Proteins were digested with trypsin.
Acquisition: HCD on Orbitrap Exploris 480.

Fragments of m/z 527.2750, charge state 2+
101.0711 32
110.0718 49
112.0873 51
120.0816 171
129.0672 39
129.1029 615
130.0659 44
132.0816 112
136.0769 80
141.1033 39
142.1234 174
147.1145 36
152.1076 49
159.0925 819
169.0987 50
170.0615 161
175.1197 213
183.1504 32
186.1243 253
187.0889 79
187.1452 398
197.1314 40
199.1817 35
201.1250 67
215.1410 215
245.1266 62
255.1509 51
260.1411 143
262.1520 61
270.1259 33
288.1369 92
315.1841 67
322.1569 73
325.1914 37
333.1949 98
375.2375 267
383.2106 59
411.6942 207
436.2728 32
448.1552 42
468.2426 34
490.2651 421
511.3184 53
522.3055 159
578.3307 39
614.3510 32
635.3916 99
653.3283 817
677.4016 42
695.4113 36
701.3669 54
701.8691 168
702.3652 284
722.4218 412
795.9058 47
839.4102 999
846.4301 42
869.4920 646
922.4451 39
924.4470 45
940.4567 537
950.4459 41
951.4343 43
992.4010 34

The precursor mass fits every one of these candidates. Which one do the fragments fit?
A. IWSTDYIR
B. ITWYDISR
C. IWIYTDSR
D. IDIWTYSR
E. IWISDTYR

The answer is B, ITWYDISR.

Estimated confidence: secure
Fragment annotation:
imm(R-NH3): 112.09
imm(Y): 136.08
imm(W): 159.09
y1: 175.12
a2: 187.15
b2-H2O: 197.13
int(IS): 201.13
b2: 215.14
y2-NH3: 245.13
int(TW-CO): 260.14
y2: 262.15
int(TW-H2O): 270.13
int(TW): 288.14
y3: 375.24
b3-H2O: 383.21
y6-NH3(2+): 411.69
y4: 490.27
y5: 653.33
y6: 839.41
y7-H2O: 922.45
y7: 940.46
Likely co-fragmented peptide: GKFSLSFLR (2+, m/z 527.81): b2 186.12, b3 333.19, y4 522.31, y5 635.39, y6 722.42, y7 869.49